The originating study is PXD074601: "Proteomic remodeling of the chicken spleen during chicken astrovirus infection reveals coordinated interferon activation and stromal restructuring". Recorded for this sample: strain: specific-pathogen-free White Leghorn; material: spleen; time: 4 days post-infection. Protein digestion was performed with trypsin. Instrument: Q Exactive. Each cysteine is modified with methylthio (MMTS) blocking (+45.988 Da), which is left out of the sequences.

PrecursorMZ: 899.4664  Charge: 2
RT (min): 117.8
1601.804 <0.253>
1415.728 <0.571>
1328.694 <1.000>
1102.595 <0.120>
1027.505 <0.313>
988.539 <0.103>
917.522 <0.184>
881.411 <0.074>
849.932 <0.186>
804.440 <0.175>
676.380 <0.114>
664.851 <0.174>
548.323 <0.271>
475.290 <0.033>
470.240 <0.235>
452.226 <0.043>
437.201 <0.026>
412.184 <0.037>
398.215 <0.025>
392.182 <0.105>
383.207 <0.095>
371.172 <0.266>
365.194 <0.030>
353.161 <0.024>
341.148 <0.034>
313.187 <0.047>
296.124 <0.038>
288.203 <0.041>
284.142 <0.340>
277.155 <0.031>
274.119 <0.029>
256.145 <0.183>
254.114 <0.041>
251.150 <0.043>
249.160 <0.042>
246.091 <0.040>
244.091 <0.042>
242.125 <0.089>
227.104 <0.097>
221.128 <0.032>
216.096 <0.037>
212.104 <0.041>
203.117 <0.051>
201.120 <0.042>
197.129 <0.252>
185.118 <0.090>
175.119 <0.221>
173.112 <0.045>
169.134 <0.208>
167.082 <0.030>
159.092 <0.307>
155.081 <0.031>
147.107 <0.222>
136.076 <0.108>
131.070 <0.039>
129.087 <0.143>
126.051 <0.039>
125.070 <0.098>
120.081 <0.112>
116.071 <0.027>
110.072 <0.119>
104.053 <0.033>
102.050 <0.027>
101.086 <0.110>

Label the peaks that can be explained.
136.076 is Y immonium; 159.092 is W immonium; 169.134 is a2; 175.119 is y1; 197.129 is b2; 216.096 is int EN-CO; 227.104 is int PE; 244.091 is int EN; 249.160 is int YL-CO; 274.119 is int WS; 277.155 is int YL; 288.203 is y2; 313.187 is int ALQ; 341.148 is int PEN; 353.161 is int PWS-H2O; 365.194 is b3-H2O; 371.172 is int PWS; 383.207 is b3; 412.184 is int PENA; 452.226 is b4-H2O; 470.240 is b4; 548.323 is y4; 664.851 is y11^2; 676.380 is y5; 804.440 is y6; 849.932 is y14^2; 881.411 is b8; 917.522 is y7; 1102.595 is y9; 1328.694 is y11; 1415.728 is y12; 1601.804 is y13

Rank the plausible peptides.
* VPWSPENALQQPYLR: 99%

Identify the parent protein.
Amine oxidase (AOC3, A0A1D5PTV1), residues 541 to 555.

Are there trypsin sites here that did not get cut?
Zero missed sites.

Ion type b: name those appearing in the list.
b2, b3, b4 and b8.